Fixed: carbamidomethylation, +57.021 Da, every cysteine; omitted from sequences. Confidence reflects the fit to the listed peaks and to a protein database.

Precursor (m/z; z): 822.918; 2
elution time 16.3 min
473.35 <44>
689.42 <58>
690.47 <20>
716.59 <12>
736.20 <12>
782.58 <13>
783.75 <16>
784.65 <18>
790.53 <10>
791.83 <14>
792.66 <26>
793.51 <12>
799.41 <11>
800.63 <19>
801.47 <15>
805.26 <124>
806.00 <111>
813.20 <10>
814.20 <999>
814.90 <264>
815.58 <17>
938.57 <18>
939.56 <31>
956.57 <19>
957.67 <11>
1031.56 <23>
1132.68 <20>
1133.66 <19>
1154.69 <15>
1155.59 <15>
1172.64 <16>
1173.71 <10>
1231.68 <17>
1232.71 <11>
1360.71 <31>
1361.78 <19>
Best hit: QREVTGGVESELQGR
ID confidence: very high, 99%
Could also be: none close
Molecular formula: C66H113N23O26 | Matched intensity: 72% | Bonds covered: 4 of 14 | Protein: Uncharacterized protein (Tb09.160.2250, Q38FG8) | Position in protein: 112-126 | Precursor neutral mass: 1643.821 Da
Peaks accounted for: 473.35 = y4 | 689.42 = y6 | 1031.56 = y10 | 1360.71 = y13 | 1172.64 = b11 | 939.56 = b9-NH3 | 814.20 = parent-H2O²⁺ | 814.90 = parent-NH3²⁺ | 690.47 = y6 13C | 1173.71 = b11 13C | 1361.78 = y13 13C

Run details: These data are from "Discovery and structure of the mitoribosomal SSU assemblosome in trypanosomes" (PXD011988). The analysed material came from Trypanosoma brucei brucei TREU927. Affinity-purified small subunit assembly intermediate of the Trypanosoma brucei mitochondrial ribosome was analysed by LC-MS/MS to inventory mitoribosomal proteins and maturation factors. The inventory supported a cryo-EM structure. No comparison groups are designed. Sample conditions: strain: TREU927; material: affinity-purified mitoribosomal small subunit assembly intermediate. Proteins were digested with trypsin. Instrument of acquisition: LTQ Orbitrap Elite. Expect fragment mass errors of up to 0.5 m/z.